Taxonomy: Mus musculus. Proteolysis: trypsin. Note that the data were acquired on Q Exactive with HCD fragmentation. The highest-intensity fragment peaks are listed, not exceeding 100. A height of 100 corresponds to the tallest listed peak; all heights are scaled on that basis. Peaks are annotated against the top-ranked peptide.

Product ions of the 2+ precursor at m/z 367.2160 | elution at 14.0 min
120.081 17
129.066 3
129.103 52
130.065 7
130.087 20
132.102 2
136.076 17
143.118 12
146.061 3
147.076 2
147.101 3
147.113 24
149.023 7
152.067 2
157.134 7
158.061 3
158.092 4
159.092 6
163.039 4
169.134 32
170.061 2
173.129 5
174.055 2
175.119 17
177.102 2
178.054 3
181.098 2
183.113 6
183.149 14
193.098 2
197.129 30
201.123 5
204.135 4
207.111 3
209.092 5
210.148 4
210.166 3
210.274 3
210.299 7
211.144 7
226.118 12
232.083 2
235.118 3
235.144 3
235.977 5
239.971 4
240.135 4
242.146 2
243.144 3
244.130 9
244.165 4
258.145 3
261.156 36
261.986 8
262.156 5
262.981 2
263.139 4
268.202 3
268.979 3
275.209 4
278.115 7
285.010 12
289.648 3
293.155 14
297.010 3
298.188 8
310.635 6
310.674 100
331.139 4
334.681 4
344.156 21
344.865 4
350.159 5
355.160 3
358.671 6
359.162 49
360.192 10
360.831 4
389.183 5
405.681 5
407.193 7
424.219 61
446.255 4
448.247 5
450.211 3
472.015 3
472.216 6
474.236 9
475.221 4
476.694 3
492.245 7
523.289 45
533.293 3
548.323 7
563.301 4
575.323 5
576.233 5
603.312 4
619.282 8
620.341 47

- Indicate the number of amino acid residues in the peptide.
  Residue count: 7.

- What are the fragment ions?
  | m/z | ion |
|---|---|
| 147.11 | y1 +K |
| 204.14 | y2 +G |
| 261.16 | y3 +G |
| 424.22 | y4 +Y |
| 523.29 | y5 +V |
| 620.34 | y6 +P |
| 310.67 | y6++ |
| 211.14 | b2 +IP |
| 129.10 | y1-H2O |
| 130.09 | y1-NH3 |
| 243.14 | y3-H2O |
| 244.13 | y3-NH3 |
| 407.19 | y4-NH3 |
| 603.31 | y6-NH3 |
| 183.15 | a2 |
| 278.12 | YGG internal |
| 360.19 | PVY internal |
| 474.24 | PVYGG internal |
| 136.08 | immonium Y |

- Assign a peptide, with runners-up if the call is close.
  IPVYGGK (secure, 99%)

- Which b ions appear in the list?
  b2.

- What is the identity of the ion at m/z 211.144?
  m/z 211.144 is identified as b2, representing the first 2 residues (IP), charge 1+.